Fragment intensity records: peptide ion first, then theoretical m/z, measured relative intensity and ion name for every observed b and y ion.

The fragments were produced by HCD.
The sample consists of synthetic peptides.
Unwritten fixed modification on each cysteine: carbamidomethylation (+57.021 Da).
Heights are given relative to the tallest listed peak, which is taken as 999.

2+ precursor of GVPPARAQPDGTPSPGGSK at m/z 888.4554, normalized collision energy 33
1522.76 <34> [y16]
1331.67 <138> [b14]
1147.59 <138> [b12]
1046.54 <34> [b11]
999.47 <103> [y11]
989.52 <207> [b10]
810.41 <999> [y17(2+)]
787.39 <155> [y9]
777.44 <121> [b8]
761.88 <34> [y16(2+)]
730.37 <34> [y8]
629.33 <241> [y7]
532.27 <34> [y6]
445.24 <448> [y5]
291.17 <34> [y3]
234.14 <34> [y2]

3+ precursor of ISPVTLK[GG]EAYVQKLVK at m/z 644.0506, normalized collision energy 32
1432.85 <80> [y11]
1319.77 <200> [y10]
1077.63 <350> [y9]
948.59 <390> [y8]
909.03 <260> [y15(2+)]
877.55 <340> [y7]
865.51 <999> [y14(2+)]
816.99 <350> [y13(2+)]
767.45 <959> [y12(2+)]
716.93 <140> [y11(2+)]
714.49 <350> [y6]
660.39 <370> [y10(2+)]
615.42 <180> [y5]
539.32 <70> [y9(2+)]
487.36 <120> [y4]
474.80 <70> [y8(2+)]
439.28 <110> [y7(2+)]
359.27 <80> [y3]
298.18 <210> [b3]
246.18 <130> [y2]
201.12 <679> [b2]
147.11 <360> [y1]

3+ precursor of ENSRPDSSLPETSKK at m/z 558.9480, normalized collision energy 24
986.45 <219> [b9]
873.37 <219> [b8]
773.40 <49> [y14(2+)]
716.38 <97> [y13(2+)]
699.31 <24> [b6]
689.38 <999> [y6]
592.33 <49> [y5]
493.73 <122> [b9(2+)]
488.77 <49> [y9(2+)]
463.29 <49> [y4]
437.19 <73> [b8(2+)]
401.74 <49> [y7(2+)]
345.20 <828> [y6(2+)]

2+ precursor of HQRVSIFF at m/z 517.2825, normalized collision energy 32
896.50 <470> [y7]
868.48 <340> [b7]
768.44 <240> [y6]
721.41 <839> [b6]
608.33 <220> [b5]
434.74 <639> [b7(2+)]
422.23 <60> [b3]
361.21 <529> [b6(2+)]
313.15 <480> [y2]
304.67 <460> [b5(2+)]
266.12 <60> [b2]
166.09 <999> [y1]

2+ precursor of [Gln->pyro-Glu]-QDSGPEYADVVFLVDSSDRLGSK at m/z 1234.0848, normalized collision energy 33
1870.95 <30> [y17]
1707.89 <130> [y16]
1636.85 <150> [y15]
1521.83 <120> [y14]
1422.76 <290> [y13]
1323.69 <460> [y12]
1176.62 <250> [y11]
1144.48 <60> [b11]
1121.06 <20> [y21(2+)]
1063.54 <300> [y10]
1049.03 <20> [y19(2+)]
1045.41 <100> [b10]
964.47 <350> [y9]
946.34 <90> [b9]
935.98 <30> [y17(2+)]
854.45 <20> [y16(2+)]
849.44 <420> [y8]
831.32 <230> [b8]
818.93 <20> [y15(2+)]
762.41 <60> [y7]
761.42 <20> [y14(2+)]
760.28 <400> [b7]
711.88 <10> [y13(2+)]
675.38 <20> [y6]
662.35 <10> [y12(2+)]
597.22 <999> [b6]
560.35 <210> [y5]
468.17 <120> [b5]
404.25 <30> [y4]
371.12 <100> [b4]
314.10 <10> [b3]
291.17 <50> [y3]
234.14 <30> [y2]

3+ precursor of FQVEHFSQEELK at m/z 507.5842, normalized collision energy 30
1146.54 <60> [y9]
1132.51 <20> [b9]
1017.50 <130> [y8]
1003.46 <20> [b8]
880.44 <400> [y7]
733.37 <460> [y6]
687.34 <290> [y11(2+)]
646.34 <100> [y5]
641.30 <100> [b5]
623.31 <999> [y10(2+)]
573.77 <180> [y9(2+)]
518.28 <100> [y4]
509.25 <779> [y8(2+)]
504.25 <20> [b4]
502.24 <110> [b8(2+)]
440.72 <20> [y7(2+)]
438.21 <20> [b7(2+)]
389.24 <100> [y3]
375.20 <40> [b3]
321.16 <50> [b5(2+)]
276.13 <440> [b2]
260.20 <380> [y2]
147.11 <330> [y1]

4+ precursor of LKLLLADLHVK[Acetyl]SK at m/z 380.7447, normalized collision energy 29
1052.61 <20> [y9]
939.53 <70> [y8]
868.49 <100> [y7]
753.46 <120> [y6]
640.38 <440> [y5]
639.89 <30> [y11(2+)]
583.35 <40> [y10(2+)]
581.44 <10> [b5]
526.81 <190> [y9(2+)]
503.32 <549> [y4]
470.27 <999> [y8(2+)]
468.35 <300> [b4]
434.75 <370> [y7(2+)]
404.25 <400> [y3]
377.23 <529> [y6(2+)]
355.27 <360> [b3]
320.69 <689> [y5(2+)]
242.19 <160> [b2]
234.14 <160> [y2]
147.11 <80> [y1]

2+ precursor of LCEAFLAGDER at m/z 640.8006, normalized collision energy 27
1167.51 <80> [y10]
1007.48 <999> [y9]
878.44 <599> [y8]
807.40 <699> [y7]
805.39 <30> [b7]
734.35 <60> [b6]
660.33 <709> [y6]
621.27 <140> [b5]
584.26 <280> [y10(2+)]
547.25 <769> [y5]
476.21 <470> [y4]
474.20 <270> [b4]
419.19 <40> [y3]
403.16 <360> [b3]
304.16 <490> [y2]
274.12 <879> [b2]
175.12 <60> [y1]

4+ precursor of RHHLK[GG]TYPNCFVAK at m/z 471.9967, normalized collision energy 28
1050.56 <80> [b7]
887.50 <30> [b6]
835.41 <190> [y7]
786.45 <40> [b5]
784.88 <70> [b11(2+)]
738.36 <240> [y6]
711.35 <150> [b10(2+)]
671.33 <40> [y10(2+)]
631.33 <509> [b9(2+)]
624.32 <879> [y5]
544.31 <220> [b4]
525.78 <999> [b7(2+)]
474.57 <130> [b10(3+)]
464.29 <689> [y4]
444.25 <200> [b6(2+)]
431.23 <270> [b3]
421.22 <280> [b9(3+)]
418.21 <310> [y7(2+)]
393.73 <90> [b5(2+)]
383.21 <160> [b8(3+)]
350.86 <100> [b7(3+)]
317.22 <719> [y3]
312.66 <130> [y5(2+)]
294.17 <220> [b2]
272.66 <80> [b4(2+)]
232.65 <40> [y4(2+)]
218.15 <699> [y2]
216.12 <70> [b3(2+)]
147.11 <430> [y1]

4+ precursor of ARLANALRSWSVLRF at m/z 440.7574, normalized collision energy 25
674.88 <130> [y11(2+)]
663.38 <60> [b12(2+)]
621.37 <130> [y5]
617.86 <260> [y10(2+)]
613.84 <649> [b11(2+)]
597.35 <70> [b6]
582.34 <390> [y9(2+)]
570.33 <180> [b10(2+)]
534.34 <330> [y4]
526.31 <240> [b5]
525.80 <150> [y8(2+)]
477.29 <40> [b9(2+)]
435.27 <999> [y3]
412.27 <120> [b4]
388.56 <20> [y9(3+)]
341.23 <70> [b3]
322.19 <90> [y2]
299.18 <50> [b6(2+)]
267.67 <30> [y4(2+)]
263.66 <40> [b5(2+)]
228.15 <40> [b2]
218.14 <20> [y3(2+)]
166.09 <150> [y1]

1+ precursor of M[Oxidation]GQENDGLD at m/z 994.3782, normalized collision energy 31
748.26 <200> [b7]
691.24 <360> [b6]
576.21 <210> [b5]
462.17 <659> [b4]
333.12 <999> [b3]
205.06 <280> [b2]

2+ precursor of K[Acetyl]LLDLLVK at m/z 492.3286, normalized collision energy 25
837.54 <60> [b7]
813.54 <210> [y7]
738.48 <100> [b6]
700.46 <999> [y6]
625.39 <80> [b5]
587.38 <200> [y5]
512.31 <90> [b4]
472.35 <90> [y4]
397.28 <100> [b3]
359.27 <50> [y3]
284.20 <410> [b2]
246.18 <160> [y2]
147.11 <190> [y1]